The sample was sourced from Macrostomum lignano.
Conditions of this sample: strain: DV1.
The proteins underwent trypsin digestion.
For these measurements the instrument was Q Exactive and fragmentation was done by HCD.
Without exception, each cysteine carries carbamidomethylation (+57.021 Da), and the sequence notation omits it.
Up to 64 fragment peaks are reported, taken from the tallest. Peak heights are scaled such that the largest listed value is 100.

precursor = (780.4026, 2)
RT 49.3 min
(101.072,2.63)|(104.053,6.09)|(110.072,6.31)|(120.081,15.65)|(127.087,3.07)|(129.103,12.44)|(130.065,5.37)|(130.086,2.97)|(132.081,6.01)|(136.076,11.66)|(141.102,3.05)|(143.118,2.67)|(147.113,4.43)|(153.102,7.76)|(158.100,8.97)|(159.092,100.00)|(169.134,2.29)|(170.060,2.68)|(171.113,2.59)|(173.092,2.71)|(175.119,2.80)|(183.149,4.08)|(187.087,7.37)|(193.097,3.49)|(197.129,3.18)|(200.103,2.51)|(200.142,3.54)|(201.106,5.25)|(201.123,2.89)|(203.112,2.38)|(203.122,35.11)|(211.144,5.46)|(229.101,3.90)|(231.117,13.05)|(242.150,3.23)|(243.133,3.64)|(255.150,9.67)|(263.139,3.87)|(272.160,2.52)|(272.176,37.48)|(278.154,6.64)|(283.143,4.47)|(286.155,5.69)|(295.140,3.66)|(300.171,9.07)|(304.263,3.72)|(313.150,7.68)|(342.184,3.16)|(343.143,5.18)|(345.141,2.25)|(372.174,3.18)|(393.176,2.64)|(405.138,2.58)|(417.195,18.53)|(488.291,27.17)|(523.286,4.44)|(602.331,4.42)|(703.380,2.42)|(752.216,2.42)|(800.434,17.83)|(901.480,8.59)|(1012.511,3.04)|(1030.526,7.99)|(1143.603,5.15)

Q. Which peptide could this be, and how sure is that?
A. MVWIETPTNPLMK - confident

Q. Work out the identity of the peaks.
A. 104.05 [immonium M], 129.10 [y1-H2O+], 130.09 [y1-NH3+], 147.11 [y1+], 159.09 [immonium W], 183.15 [int(PL-CO)], 203.12 [a2+], 211.14 [int(PL)], 231.12 [b2+], 243.13 [int(IE)], 272.18 [int(WI-CO)], 278.15 [y2+], 286.16 [int(VW)], 295.14 [int(PTN-H2O)], 300.17 [int(WI)], 313.15 [int(PTN)], 342.18 [int(PLM)], 417.20 [b3+], 488.29 [y4+], 523.29 [int(PTNPL)], 602.33 [y5+], 703.38 [y6+], 800.43 [y7+], 901.48 [y8+], 1012.51 [y9-H2O+], 1030.53 [y9+], 1143.60 [y10+]

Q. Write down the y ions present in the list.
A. y1, y2, y4, y5, y6, y7, y8, y9 and y10.

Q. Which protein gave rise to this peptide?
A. cystathionine gamma-lyase (A0A1I8HKR2), residues 157 to 169; number of other genes with the same peptide: 2.

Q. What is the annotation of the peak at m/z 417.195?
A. The peak at m/z 417.195 is the ion b3+, which here means the first 3 residues (MVW), charge 1+.